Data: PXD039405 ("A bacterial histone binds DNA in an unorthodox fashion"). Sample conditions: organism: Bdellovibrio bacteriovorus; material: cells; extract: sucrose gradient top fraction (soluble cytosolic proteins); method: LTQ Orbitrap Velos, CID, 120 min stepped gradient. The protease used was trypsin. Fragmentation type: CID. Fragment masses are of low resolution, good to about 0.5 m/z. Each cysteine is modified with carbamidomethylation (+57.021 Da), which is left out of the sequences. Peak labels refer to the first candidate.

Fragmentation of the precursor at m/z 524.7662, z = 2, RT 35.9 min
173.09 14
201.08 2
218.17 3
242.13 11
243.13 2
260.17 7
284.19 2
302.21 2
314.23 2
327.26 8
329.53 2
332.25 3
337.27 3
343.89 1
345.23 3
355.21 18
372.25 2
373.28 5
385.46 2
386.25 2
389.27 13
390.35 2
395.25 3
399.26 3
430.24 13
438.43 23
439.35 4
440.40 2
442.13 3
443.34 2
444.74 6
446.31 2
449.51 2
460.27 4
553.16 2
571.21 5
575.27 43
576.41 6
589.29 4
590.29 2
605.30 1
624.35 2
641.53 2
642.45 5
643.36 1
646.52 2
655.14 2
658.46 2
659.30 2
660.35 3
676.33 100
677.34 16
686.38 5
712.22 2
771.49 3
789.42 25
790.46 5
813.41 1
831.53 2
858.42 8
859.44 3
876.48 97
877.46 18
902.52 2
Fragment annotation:
173.09  b2
201.08  y2-NH3
218.17  y2
242.13  b3-H2O
260.17  b3
332.25  y3
345.23  a4
355.21  b4-H2O
373.28  b4
389.27  y4
390.35  y4 isotope
395.25  y8^2+
460.27  y5
571.21  b6-H2O
575.27  y6
576.41  y6 isotope
589.29  b6
590.29  b6 isotope
660.35  b7
676.33  y7
677.34  y7 isotope
771.49  y8-H2O
789.42  y8
790.46  y8 isotope
813.41  b9-H2O
858.42  y9-H2O
876.48  y9
877.46  y9 isotope
What it could be:
- TASLTDAGNAK (0.99)
Modifications: none
Chemical formula: C42H73N13O18
Precursor mass error: -1.7 ppm
Share of listed intensity explained: 78%
Backbone bonds with an ion: 8 of 10
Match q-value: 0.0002
Organism: Bdellovibrio bacteriovorus